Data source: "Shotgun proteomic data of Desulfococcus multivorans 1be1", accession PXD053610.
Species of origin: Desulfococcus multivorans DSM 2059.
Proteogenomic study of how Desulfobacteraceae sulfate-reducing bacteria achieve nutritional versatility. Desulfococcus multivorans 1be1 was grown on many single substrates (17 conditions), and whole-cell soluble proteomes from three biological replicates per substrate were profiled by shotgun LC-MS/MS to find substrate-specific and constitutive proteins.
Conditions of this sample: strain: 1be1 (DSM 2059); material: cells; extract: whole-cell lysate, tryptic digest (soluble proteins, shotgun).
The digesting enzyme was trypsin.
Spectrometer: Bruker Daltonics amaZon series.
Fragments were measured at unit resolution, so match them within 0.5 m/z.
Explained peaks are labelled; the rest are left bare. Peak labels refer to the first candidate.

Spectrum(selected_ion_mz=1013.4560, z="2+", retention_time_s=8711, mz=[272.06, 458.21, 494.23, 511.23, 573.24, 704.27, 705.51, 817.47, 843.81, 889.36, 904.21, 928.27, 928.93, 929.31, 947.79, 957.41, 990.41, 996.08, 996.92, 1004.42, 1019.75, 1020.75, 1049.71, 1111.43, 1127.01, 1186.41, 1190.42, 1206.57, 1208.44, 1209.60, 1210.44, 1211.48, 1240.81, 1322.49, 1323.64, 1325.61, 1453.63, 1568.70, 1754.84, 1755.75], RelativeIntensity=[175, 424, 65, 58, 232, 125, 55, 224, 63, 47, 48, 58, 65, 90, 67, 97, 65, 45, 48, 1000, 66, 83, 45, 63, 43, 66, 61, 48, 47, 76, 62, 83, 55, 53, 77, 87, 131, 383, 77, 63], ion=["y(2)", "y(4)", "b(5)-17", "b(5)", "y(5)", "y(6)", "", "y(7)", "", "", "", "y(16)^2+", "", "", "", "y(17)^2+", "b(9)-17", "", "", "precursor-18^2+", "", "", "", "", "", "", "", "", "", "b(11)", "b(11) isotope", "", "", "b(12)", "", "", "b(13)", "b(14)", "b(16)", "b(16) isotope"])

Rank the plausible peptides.
LGPNEYFGEMALMDGEPR
Confidence: very strong, 99%

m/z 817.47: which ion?
The ion observed at m/z 817.47 is y(7). It represents the last 7 residues (LMDGEPR), charge 1+.